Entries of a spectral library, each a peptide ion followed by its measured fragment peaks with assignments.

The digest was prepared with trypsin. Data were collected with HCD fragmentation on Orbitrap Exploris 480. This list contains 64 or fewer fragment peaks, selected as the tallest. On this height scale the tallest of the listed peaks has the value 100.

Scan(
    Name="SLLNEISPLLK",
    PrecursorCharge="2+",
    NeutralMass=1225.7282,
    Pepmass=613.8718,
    mz=[110.071, 120.081, 129.102, 130.086, 136.076, 143.118, 147.113, 155.081, 157.133, 159.091, 169.134, 171.113, 173.128, 175.119, 183.113, 183.149, 185.128, 185.165, 187.108, 197.129, 199.181, 200.139, 201.123, 203.139, 209.104, 211.144, 215.139, 227.176, 228.135, 229.118, 243.134, 244.093, 260.197, 268.166, 296.198, 298.176, 314.208, 324.228, 340.149, 354.202, 357.177, 383.265, 411.260, 425.240, 444.210, 470.334, 539.355, 557.295, 557.365, 640.275, 670.449, 739.347, 767.428, 781.483, 799.492, 852.429, 896.508, 913.535, 923.462, 924.478, 941.474, 1009.593, 1022.534, 1026.619],
    I=[20, 50, 27, 13, 14, 27, 22, 7, 17, 6, 4, 11, 100, 7, 8, 7, 10, 4, 7, 5, 8, 6, 72, 8, 4, 9, 6, 4, 15, 7, 4, 10, 14, 3, 4, 9, 7, 6, 5, 5, 13, 4, 8, 7, 4, 48, 4, 5, 42, 4, 31, 5, 4, 5, 24, 8, 9, 51, 6, 4, 6, 5, 5, 24],
    label=["", "", "y1-H2O", "y1-NH3", "", "", "y1", "", "", "", "", "", "a2", "", "b2-H2O", "int PL-CO", "", "", "", "", "int LL-CO", "int LN-CO", "b2", "", "", "int PL", "int EI-CO", "int LL", "int LN", "", "int EI", "int NE", "y2", "", "b3-H2O", "int ISP", "b3", "int PLL", "", "", "int LNE", "", "int ISPL", "", "int NEIS", "y4", "y5-H2O", "b5", "y5", "", "y6", "", "", "y7-H2O", "y7", "", "y8-NH3", "y8", "", "", "", "y9-NH3", "", "y9"]
)
Confidence in the match: very strong

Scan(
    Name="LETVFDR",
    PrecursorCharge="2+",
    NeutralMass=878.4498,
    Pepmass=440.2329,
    mz=[110.071, 120.081, 129.102, 130.086, 143.118, 147.113, 157.134, 158.093, 159.076, 171.113, 172.072, 173.128, 175.119, 185.128, 187.108, 197.129, 201.124, 213.087, 214.087, 215.103, 215.139, 233.127, 233.165, 243.134, 247.670, 253.094, 258.146, 260.198, 261.161, 270.109, 276.156, 284.088, 288.204, 301.114, 318.180, 366.178, 371.240, 385.256, 389.238, 390.198, 412.183, 414.198, 420.187, 430.195, 437.214, 447.220, 454.277, 480.220, 494.332, 502.325, 518.276, 536.283, 560.304, 564.315, 593.303, 601.343, 637.330, 665.341, 693.356, 694.450, 707.371, 748.363, 764.393, 766.372],
    I=[4, 100, 17, 11, 99, 18, 7, 3, 5, 18, 5, 8, 37, 6, 19, 4, 4, 3, 5, 4, 43, 6, 22, 22, 4, 7, 6, 7, 6, 7, 8, 4, 4, 5, 7, 4, 13, 8, 3, 7, 4, 4, 7, 5, 21, 49, 4, 7, 24, 4, 4, 13, 30, 6, 5, 11, 70, 5, 9, 5, 30, 14, 9, 21],
    label=["", "immonium F", "", "", "", "", "", "y1-NH3", "", "", "", "", "y1", "", "", "", "", "", "", "", "a2", "", "", "b2", "", "", "", "", "", "", "", "", "", "", "", "", "", "", "", "", "", "", "y3-NH3", "", "y3", "", "", "", "", "", "y4-H2O", "y4", "", "", "", "", "y5", "", "", "", "", "y6-H2O", "", "y6"]
)
Confidence in the match: very strong

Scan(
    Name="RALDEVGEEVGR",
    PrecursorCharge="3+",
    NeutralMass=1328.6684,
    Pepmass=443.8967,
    mz=[110.071, 112.087, 120.081, 129.102, 130.086, 131.070, 136.076, 141.102, 143.118, 147.113, 155.081, 157.108, 158.092, 159.076, 167.092, 169.097, 171.113, 175.119, 183.149, 185.128, 185.165, 187.071, 201.124, 232.141, 236.630, 260.197, 261.134, 298.139, 304.161, 311.183, 331.209, 375.199, 388.234, 400.194, 409.232, 414.228, 442.222, 455.225, 456.258, 460.251, 472.251, 504.310, 504.811, 527.313, 532.820, 546.293, 555.307, 557.305, 564.819, 565.320, 581.347, 585.299, 589.290, 627.346, 646.315, 658.352, 670.334, 676.351, 729.372, 739.356, 757.366, 773.379, 814.347, 828.440],
    I=[23, 7, 14, 24, 11, 5, 15, 5, 5, 17, 5, 4, 5, 4, 5, 5, 6, 31, 6, 4, 4, 5, 4, 5, 28, 7, 4, 5, 4, 4, 6, 17, 4, 4, 4, 4, 16, 8, 15, 10, 100, 4, 4, 5, 19, 5, 8, 7, 9, 9, 6, 30, 4, 5, 22, 5, 31, 4, 8, 25, 32, 4, 6, 10],
    label=["", "immonium R-NH3", "", "", "", "", "", "", "", "", "", "y1-H2O", "y1-NH3", "", "", "", "", "y1", "", "", "", "", "", "y2", "", "", "", "", "", "", "y3", "", "", "", "", "", "", "", "b4", "y4", "", "", "", "", "", "", "", "a5", "", "", "", "b5", "y5", "", "y6", "", "", "", "", "", "", "", "", ""]
)
Confidence in the match: very strong

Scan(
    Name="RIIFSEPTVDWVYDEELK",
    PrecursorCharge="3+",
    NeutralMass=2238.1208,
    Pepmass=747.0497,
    mz=[110.071, 120.081, 129.102, 130.065, 130.086, 132.081, 136.076, 143.118, 147.113, 159.076, 159.091, 166.086, 171.113, 175.119, 180.102, 181.097, 183.149, 199.108, 201.123, 215.139, 223.108, 235.108, 245.078, 251.121, 258.161, 260.197, 274.119, 279.099, 288.119, 302.114, 371.228, 374.119, 383.276, 389.240, 401.177, 408.140, 413.203, 518.282, 530.345, 537.183, 599.367, 617.378, 633.308, 718.425, 795.346, 796.371, 828.397, 895.440, 900.495, 916.527, 926.509, 944.519, 979.518, 1015.596, 1043.588, 1057.439, 1081.516, 1140.607, 1158.615, 1170.527, 1196.546, 1233.649, 1295.619, 1344.697],
    I=[11, 47, 28, 17, 11, 7, 29, 9, 23, 9, 100, 19, 17, 17, 11, 18, 8, 14, 7, 7, 15, 13, 7, 8, 8, 20, 12, 7, 13, 15, 8, 10, 9, 9, 9, 9, 29, 21, 14, 14, 11, 14, 25, 28, 8, 99, 7, 53, 9, 9, 41, 32, 13, 12, 12, 18, 24, 8, 78, 7, 35, 13, 8, 8],
    label=["", "immonium F", "y1-H2O", "", "y1-NH3", "", "immonium Y", "", "y1", "", "immonium W", "", "int PT-CO", "", "", "int PT-H2O", "", "int PT", "int TV", "", "", "int FS", "int DE", "", "", "y2", "int DW-CO", "int YD", "", "int DW", "y3-H2O", "int DEE", "b3", "y3", "", "int YDE", "int PTVD", "y4", "b4", "int YDEE", "b5-H2O", "b5", "y5", "", "", "y6", "", "y7", "", "a8", "b8-H2O", "b8", "", "a9", "b9", "", "y8", "b10-H2O", "b10", "", "y9", "", "y10", "b11"]
)
Confidence in the match: very strong